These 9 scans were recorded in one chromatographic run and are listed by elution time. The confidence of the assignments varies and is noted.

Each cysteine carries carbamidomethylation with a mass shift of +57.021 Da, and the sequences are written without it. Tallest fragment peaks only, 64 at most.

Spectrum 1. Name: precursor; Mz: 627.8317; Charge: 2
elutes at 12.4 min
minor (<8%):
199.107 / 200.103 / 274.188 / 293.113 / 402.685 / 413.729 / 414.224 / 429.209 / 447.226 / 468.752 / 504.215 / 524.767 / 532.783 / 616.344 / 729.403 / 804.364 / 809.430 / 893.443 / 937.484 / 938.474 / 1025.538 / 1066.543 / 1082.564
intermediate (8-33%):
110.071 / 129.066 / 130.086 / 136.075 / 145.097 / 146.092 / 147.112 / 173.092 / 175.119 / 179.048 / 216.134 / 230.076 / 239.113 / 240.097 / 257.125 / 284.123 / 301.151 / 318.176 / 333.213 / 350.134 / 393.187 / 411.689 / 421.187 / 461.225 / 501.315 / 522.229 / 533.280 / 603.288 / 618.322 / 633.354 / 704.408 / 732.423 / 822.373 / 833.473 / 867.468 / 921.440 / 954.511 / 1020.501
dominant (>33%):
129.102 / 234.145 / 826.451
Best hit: TAQQPNNNIVR (prob. 99%)
Theoretical neutral mass: 1253.6476 Da | Share of listed intensity explained: 33% | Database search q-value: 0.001 | Measured neutral mass: 1253.649 Da | Cleavage: one end was not made by the enzyme | Residues the ladder does not order: T1-A2, N8-I9
Fragment ions:
145.097	a2
173.092	b2
175.119	y1
274.188	y2
284.123	b3-NH3
301.151	b3
413.729	y7++
429.209	b4
501.315	y4
533.280	y9-NH3++
729.403	y6
809.430	y7-NH3
826.451	y7
937.484	y8-NH3
954.511	y8
1082.564	y9

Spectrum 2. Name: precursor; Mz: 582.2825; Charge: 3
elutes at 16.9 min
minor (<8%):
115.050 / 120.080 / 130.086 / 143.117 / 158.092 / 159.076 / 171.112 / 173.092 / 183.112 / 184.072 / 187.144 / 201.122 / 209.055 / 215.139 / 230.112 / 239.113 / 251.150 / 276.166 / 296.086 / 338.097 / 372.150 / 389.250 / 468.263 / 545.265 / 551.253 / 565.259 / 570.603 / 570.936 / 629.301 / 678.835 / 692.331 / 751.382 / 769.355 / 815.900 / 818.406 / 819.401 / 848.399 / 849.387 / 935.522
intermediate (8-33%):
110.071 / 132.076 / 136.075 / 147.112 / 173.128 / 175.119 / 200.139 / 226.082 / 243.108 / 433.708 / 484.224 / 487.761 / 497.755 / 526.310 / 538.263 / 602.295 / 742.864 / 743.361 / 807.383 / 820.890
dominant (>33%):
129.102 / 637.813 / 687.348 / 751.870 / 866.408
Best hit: NQEVANDRYEHLTR (prob. 85%)
Theoretical neutral mass: 1743.8289 Da | Share of listed intensity explained: 45% | Measured neutral mass: 1743.826 Da | Residues the ladder does not order: N6-D7, Y9-E10
Fragment ions:
110.071	H immonium
136.075	Y immonium
143.117	internal VA-CO
158.092	y1-NH3
171.112	internal VA
175.119	y1
187.144	internal LT-CO
215.139	internal LT
226.082	b2-NH3
243.108	b2
251.150	internal HL
276.166	y2
372.150	b3
389.250	y3
487.761	y7++
526.310	y4
602.295	y9++
629.301	y10-NH3++
637.813	y10++
678.835	y11-NH3++
687.348	y11++
742.864	y12-H2O++
743.361	y12-NH3++
751.870	y12++
807.383	y13-NH3++
815.900	y13++
818.406	y6

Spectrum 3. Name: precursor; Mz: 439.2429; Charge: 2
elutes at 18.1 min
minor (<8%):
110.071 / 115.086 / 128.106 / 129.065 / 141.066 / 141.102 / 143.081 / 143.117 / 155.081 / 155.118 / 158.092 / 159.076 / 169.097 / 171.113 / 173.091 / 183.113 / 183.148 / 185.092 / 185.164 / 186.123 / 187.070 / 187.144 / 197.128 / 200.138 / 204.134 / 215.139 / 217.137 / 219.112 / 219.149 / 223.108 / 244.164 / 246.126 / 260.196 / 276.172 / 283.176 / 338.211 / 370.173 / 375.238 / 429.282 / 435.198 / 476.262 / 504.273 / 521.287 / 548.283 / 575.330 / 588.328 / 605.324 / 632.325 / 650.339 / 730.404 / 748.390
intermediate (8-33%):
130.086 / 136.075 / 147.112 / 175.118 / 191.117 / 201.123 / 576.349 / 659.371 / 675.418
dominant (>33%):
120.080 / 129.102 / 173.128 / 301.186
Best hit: FAAAEGAIK (prob. 75%)
Measured neutral mass: 876.471 Da
Fragment ions:
120.080	F immonium
129.102	y1-H2O
130.086	y1-NH3
147.112	y1
191.117	a2
219.112	b2
260.196	y2
588.328	y6
659.371	y7
730.404	y8

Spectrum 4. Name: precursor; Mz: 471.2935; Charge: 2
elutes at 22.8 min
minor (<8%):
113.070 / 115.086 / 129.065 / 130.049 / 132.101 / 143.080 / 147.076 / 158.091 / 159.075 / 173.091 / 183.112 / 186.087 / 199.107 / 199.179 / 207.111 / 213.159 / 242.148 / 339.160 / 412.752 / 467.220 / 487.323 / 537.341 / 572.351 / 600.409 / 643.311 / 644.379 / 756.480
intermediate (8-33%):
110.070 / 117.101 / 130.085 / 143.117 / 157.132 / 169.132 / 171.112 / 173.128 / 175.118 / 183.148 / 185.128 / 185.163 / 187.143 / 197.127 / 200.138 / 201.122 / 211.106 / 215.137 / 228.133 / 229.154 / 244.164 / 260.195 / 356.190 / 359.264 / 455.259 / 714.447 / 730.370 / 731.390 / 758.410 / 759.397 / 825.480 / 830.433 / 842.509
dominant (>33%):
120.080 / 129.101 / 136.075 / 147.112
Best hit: VQNLQVLK (prob. 50%) or VQNLQVIK (prob. 50%)
The sequence fits with Ile and with Leu.
Measured neutral mass: 940.572 Da
Fragment ions, assuming the first:
129.101	y1-H2O
130.085	y1-NH3
147.112	y1
200.138	a2
211.106	b2-NH3
228.133	b2
244.164	y4++
260.195	y2
356.190	internal QNL
359.264	y3
455.259	b4
487.323	y4
600.409	y5
714.447	y6
825.480	y7-NH3
842.509	y7

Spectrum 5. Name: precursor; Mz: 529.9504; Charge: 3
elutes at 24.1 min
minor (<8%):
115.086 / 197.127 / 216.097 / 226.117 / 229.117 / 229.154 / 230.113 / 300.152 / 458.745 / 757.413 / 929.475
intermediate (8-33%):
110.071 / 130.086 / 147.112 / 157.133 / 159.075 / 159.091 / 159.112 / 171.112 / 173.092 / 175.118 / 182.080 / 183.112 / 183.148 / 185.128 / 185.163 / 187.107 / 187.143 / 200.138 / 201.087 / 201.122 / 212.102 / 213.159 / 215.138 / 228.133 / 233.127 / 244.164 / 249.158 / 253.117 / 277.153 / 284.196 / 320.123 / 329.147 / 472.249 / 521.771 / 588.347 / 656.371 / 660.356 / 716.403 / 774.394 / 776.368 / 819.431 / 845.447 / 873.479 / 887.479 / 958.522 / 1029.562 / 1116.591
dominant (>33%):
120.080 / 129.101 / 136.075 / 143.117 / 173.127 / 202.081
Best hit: SNIDVVAINDLTSPK with an M+2 precursor (prob. 70%) or SDIDVVAINDLTSPK with an M+1 precursor (prob. 15%) or SN[Deamidated]IDVVAINDLTSPK with an M+1 precursor (prob. 5%)
Measured neutral mass: 1586.829 Da (M+2 peak)
Fragment ions, assuming the first:
129.101	y1-H2O
130.086	y1-NH3
147.112	y1
202.081	b2
244.164	y2
660.356	y6
774.394	y7
887.479	y8
958.522	y9
Likely also present: TVEAASALEQGDLKR (3+), giving y1 175.118, b2 201.122, y5 588.347, y6 716.403, y7 845.447, y9 1029.562, y10 1116.591

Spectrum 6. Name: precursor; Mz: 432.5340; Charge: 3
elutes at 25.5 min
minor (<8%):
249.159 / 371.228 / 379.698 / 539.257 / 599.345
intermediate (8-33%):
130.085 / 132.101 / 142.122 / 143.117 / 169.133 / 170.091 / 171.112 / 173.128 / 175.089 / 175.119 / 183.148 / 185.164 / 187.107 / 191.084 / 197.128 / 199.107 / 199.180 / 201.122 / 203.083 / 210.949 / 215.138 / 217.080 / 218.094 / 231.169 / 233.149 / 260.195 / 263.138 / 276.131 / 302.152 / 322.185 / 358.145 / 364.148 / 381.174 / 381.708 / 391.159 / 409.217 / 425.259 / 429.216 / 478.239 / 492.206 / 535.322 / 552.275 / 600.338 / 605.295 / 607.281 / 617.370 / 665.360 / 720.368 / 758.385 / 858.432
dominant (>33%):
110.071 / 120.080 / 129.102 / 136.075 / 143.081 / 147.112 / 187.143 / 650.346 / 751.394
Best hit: SMYGHIETMAR (prob. 90%)
Theoretical neutral mass: 1294.5798 Da | Share of listed intensity explained: 16% | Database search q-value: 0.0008 | Measured neutral mass: 1294.580 Da | Cleavage: one end was not made by the enzyme | Residues the ladder does not order: S1-M2, Y3-G4, T8-A10
Fragment ions:
110.071	H immonium
136.075	Y immonium
175.119	y1
191.084	a2
429.216	y7++
478.239	y4
539.257	y9++
607.281	y5
720.368	y6

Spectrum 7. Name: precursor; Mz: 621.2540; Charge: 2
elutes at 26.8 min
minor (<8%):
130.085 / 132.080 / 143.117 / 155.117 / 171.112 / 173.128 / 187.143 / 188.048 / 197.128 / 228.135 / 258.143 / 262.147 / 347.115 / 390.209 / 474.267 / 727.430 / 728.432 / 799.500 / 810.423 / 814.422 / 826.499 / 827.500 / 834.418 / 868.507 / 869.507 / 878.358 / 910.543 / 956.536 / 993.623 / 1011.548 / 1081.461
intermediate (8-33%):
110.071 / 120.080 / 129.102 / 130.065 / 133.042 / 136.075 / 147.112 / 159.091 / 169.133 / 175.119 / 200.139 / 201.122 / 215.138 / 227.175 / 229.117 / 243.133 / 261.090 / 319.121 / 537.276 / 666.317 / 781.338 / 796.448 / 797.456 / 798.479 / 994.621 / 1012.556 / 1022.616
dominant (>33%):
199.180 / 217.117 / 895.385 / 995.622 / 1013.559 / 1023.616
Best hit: CWNDEFQSR (prob. 99%)
Theoretical neutral mass: 1240.4931 Da | Share of listed intensity explained: 19% | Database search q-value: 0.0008 | Measured neutral mass: 1240.493 Da | Cleavage: one end was not made by the enzyme | Residues the ladder does not order: none
Fragment ions:
120.080	F immonium
133.042	a1
159.091	W immonium
175.119	y1
262.147	y2
319.121	a2
347.115	b2
390.209	y3
537.276	y4
666.317	y5
781.338	y6
878.358	y7-NH3
895.385	y7
1081.461	y8

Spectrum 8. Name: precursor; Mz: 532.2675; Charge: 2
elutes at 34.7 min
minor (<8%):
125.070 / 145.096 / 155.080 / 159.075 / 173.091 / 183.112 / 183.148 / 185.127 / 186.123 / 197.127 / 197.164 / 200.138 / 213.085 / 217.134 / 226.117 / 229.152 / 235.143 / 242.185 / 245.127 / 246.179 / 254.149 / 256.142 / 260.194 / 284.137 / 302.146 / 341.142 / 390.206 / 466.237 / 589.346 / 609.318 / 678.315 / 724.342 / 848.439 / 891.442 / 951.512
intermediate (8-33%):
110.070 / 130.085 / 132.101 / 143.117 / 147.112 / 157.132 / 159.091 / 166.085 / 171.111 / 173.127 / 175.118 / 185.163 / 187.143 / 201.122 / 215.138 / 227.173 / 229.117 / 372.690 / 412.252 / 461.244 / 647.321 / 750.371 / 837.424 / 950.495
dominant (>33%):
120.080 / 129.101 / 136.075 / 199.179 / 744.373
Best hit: ATFPWAASGR (prob. 99%)
Theoretical neutral mass: 1062.5247 Da | Share of listed intensity explained: 32% | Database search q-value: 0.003 | Measured neutral mass: 1062.520 Da | Cleavage: one end was not made by the enzyme | Residues the ladder does not order: A1-T2, A7-G9
Fragment ions:
120.080	F immonium
145.096	a2
155.080	b2-H2O
159.091	W immonium
173.091	b2
175.118	y1
302.146	b3-H2O
372.690	y7++
390.206	y4
461.244	y5
647.321	y6
744.373	y7
891.442	y8

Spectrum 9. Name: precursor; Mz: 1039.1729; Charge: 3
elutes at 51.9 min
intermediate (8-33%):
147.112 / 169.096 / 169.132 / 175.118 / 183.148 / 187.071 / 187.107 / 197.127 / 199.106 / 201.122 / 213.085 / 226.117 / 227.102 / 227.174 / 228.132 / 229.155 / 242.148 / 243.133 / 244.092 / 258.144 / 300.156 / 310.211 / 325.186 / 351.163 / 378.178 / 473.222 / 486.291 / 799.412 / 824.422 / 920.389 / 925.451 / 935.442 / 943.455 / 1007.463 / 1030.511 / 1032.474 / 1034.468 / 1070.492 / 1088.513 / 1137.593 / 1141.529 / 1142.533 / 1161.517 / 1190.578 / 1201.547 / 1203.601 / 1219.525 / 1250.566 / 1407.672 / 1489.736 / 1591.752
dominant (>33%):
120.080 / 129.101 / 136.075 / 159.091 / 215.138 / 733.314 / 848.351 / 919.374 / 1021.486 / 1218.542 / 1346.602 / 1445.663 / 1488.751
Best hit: GLSIEAEVGSIGGVEDGVVGAGEIADPEECAK with an M+1 precursor (prob. 90%)
Theoretical neutral mass: 3113.4711 Da | Share of listed intensity explained: 34% | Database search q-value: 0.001 | Measured neutral mass: 3114.497 Da (M+1 peak) | Residues the ladder does not order: G1-S3, I4-V8, G9-S10, I11-V18, G20-A21, P27-E29, C30-A31
Fragment ions:
129.101	y1-H2O
147.112	y1
201.122	y2-NH3
228.132	internal IGG
258.144	b3
300.156	internal AEV
378.178	y3
733.314	y6
799.412	b8
848.351	y7
919.374	y8
925.451	b10-H2O
943.455	b10
1032.474	y9
1161.517	y10
1218.542	y11
1346.602	y13
1445.663	y14

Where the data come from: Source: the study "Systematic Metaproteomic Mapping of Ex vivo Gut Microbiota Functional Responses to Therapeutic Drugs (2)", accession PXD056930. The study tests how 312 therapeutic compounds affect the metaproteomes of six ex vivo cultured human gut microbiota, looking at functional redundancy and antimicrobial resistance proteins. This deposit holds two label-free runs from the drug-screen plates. Experimental condition: organism: human gut metagenome; material: feces (ex vivo cultured gut microbiota). Digestion was done with trypsin. MS instrument: Orbitrap Exploris 480 | fragmentation: HCD.